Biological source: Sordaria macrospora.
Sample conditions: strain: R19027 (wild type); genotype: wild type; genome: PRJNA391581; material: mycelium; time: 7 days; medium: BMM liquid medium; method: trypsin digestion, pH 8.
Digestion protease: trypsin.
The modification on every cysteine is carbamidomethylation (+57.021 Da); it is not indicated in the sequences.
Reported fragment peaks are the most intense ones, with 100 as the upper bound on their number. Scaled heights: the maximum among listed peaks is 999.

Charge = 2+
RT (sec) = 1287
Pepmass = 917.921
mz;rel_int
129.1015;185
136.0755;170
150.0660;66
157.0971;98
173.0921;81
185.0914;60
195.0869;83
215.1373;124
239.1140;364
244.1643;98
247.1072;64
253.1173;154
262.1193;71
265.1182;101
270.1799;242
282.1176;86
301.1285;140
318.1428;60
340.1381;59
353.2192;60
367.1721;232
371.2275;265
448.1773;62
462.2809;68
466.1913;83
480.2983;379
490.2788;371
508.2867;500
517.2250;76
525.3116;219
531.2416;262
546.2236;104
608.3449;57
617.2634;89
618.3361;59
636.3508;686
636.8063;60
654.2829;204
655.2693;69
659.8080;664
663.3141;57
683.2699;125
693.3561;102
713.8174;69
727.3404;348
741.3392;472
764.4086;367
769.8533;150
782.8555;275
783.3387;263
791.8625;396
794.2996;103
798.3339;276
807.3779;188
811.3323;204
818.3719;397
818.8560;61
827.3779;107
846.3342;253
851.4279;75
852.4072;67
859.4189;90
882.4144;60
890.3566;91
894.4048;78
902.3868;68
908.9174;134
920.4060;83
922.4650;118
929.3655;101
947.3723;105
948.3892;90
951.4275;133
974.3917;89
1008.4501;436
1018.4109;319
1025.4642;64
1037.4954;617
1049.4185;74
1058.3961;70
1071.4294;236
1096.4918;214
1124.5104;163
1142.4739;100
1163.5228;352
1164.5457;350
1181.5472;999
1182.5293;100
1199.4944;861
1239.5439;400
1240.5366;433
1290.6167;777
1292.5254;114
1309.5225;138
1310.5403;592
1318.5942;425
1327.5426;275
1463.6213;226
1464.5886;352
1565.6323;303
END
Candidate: GVITHQGASADSGHYTAY, 0.99
Modified residues: none
Molecular formula: C79H115N23O28
Calculated monoisotopic mass: 1833.8282 Da
Explained intensity: 69%
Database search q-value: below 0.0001
Species: Sordaria macrospora
Order taken from the database: G1-V2
Fragment assignments: {"129.1015": "a2", "136.0755": "imm Y", "157.0971": "b2", "173.0921": "TA internal", "195.0869": "GH internal", "215.1373": "IT internal", "239.1140": "TH internal", "247.1072": "YT-18 internal", "253.1173": "y2", "265.1182": "YT internal", "270.1799": "b3", "282.1176": "SGH internal", "301.1285": "HY internal", "353.2192": "b4-18", "367.1721": "THQ internal", "371.2275": "b4", "490.2788": "b5-18", "508.2867": "b5", "517.2250": "y4", "608.3449": "a6", "618.3361": "b6-18", "636.3508": "b6", "654.2829": "y5", "655.2693": "y13-18^2", "659.8080": "b14^2", "693.3561": "b7", "741.3392": "b15^2", "764.4086": "b8", "782.8555": "b16-18^2", "783.3387": "y15^2", "791.8625": "b16^2", "798.3339": "y7", "818.3719": "b17-18^2", "818.8560": "b17-17^2", "827.3779": "b17^2", "851.4279": "b9", "908.9174": "precursor-18^2", "922.4650": "b10", "1037.4954": "b11", "1071.4294": "y10", "1124.5104": "b12", "1142.4739": "y11", "1163.5228": "b13-18", "1164.5457": "b13-17", "1181.5472": "b13", "1199.4944": "y12", "1290.6167": "a14", "1309.5225": "y13-18", "1310.5403": "y13-17", "1318.5942": "b14", "1327.5426": "y13", "1464.5886": "y14", "1565.6323": "y15"}